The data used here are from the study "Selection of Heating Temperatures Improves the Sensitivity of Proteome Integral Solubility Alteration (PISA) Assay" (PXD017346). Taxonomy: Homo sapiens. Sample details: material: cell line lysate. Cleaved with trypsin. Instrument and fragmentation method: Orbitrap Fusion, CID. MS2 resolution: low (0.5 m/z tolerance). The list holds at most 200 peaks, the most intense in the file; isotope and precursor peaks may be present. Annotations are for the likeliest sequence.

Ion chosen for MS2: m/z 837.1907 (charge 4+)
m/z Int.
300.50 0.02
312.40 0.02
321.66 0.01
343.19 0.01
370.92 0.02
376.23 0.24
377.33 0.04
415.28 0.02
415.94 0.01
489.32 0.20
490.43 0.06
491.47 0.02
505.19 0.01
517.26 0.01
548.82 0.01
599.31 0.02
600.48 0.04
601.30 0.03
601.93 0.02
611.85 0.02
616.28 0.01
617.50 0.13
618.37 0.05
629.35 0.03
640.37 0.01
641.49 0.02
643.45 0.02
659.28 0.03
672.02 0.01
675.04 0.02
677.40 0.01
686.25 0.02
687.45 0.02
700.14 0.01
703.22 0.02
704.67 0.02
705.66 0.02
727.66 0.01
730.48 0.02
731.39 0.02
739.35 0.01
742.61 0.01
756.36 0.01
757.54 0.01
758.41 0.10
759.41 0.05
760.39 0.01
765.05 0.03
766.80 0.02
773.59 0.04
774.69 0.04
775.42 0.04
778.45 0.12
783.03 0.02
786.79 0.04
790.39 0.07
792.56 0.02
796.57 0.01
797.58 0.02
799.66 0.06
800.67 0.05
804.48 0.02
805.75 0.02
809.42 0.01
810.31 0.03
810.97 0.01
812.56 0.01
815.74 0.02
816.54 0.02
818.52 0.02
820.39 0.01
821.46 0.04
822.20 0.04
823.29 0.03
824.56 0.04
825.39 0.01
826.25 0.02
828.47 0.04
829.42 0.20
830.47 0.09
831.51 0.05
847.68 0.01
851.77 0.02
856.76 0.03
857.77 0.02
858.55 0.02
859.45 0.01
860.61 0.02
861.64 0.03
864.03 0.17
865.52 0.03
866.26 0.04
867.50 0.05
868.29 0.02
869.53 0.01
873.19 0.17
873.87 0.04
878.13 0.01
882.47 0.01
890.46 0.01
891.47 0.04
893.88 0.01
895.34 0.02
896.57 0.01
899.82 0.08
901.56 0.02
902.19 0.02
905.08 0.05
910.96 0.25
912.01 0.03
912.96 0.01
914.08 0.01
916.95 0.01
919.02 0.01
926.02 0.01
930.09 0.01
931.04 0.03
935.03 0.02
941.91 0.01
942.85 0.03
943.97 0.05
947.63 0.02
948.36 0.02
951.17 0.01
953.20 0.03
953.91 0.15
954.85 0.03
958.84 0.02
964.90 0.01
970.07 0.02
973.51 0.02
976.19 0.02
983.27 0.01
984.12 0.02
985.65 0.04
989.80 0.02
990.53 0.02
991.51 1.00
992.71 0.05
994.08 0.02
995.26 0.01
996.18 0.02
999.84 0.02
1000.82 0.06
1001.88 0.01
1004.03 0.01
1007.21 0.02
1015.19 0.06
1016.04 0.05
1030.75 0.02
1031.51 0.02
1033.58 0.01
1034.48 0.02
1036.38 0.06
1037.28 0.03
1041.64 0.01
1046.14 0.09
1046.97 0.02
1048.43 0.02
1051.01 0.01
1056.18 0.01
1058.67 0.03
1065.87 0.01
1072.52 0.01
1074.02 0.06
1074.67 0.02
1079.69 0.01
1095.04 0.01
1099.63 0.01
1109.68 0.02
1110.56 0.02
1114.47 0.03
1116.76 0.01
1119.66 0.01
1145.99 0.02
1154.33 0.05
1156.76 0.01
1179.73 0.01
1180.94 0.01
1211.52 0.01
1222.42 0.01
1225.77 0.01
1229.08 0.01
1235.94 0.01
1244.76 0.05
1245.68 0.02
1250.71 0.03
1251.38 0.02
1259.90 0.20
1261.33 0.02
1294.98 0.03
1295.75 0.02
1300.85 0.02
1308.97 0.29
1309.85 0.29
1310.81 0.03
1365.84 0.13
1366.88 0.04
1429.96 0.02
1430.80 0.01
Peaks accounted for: 376.23 (y1 +K(+229.16)); 489.32 (y2 +L); 617.50 (y3 +Q); 990.53 (y6 +MEI); 659.28 (b4); 758.41 (b5 +V); 829.42 (b6 +A); 1308.97 (b21^2); 991.51 (y15-H2O^2 or y15-NH3^2); 377.33 (y1 iso1); 490.43 (y2 iso1); 618.37 (y3 iso1); 759.41 (b5 iso1); 830.47 (b6 iso1)
Peptide: (+229.16)-LSQTVAPNC(+57.02)FNSSINNIHEMEIQLK(+229.16)
Confidence in the match: firm
Alternatives: nothing close
Modified residues: a TMT 6/10/11-plex tag on the N-terminus, carbamidomethylation on C9 and a TMT 6/10/11-plex tag on K25; Formula: C139[13C]8H239N37[15N]2O45S2; Precursor error: +2.2 ppm; Explained intensity: 31%; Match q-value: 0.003; Organism: Homo sapiens; Observed mass: 3344.734 Da; Order not shown by the fragments: L1-T4, P7-E19, M20-E21